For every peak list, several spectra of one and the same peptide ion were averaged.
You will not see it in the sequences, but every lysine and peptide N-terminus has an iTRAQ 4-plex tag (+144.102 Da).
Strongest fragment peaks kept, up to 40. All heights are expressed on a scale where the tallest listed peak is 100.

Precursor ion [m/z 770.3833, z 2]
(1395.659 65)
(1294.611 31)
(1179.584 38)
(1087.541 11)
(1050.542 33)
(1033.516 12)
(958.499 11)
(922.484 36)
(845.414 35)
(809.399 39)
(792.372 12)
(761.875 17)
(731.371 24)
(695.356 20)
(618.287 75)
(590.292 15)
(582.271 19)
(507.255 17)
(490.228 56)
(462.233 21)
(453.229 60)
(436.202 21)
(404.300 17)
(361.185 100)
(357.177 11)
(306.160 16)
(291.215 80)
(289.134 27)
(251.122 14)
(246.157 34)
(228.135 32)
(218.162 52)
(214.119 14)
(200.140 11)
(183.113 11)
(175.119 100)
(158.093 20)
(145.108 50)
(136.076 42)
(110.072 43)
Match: TDEQLNLEFMR 0.99
Modifications: only the fixed ones
Formula: C63[13C]3H106N17[15N]O22S
Bonds covered: 10 of 10
Residues whose order the peaks leave open: none
Fragment assignments: {"tag ion": 145.108, "y1-NH3": 158.093, "y1": 175.119, "internal-LN-CO": 200.140, "a1": 218.162, "internal-LN": 228.135, "b1": 246.157, "y2-NH3": 289.134, "y2": 306.160, "internal-NLE": 357.177, "b2": 361.185, "y3-NH3": 436.202, "y3": 453.229, "a3": 462.233, "b3": 490.228, "y4": 582.271, "y9++": 590.292, "b4": 618.287, "y5": 695.356, "b5": 731.371, "p-NH3++": 761.875, "y6-NH3": 792.372, "y6": 809.399, "b6": 845.414, "y7": 922.484, "b7": 958.499, "y8-NH3": 1033.516, "y8": 1050.542, "b8": 1087.541, "y9": 1179.584, "y10": 1294.611}

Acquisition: Source species: Plasmodium falciparum. The technique used to fragment the peptides was HCD.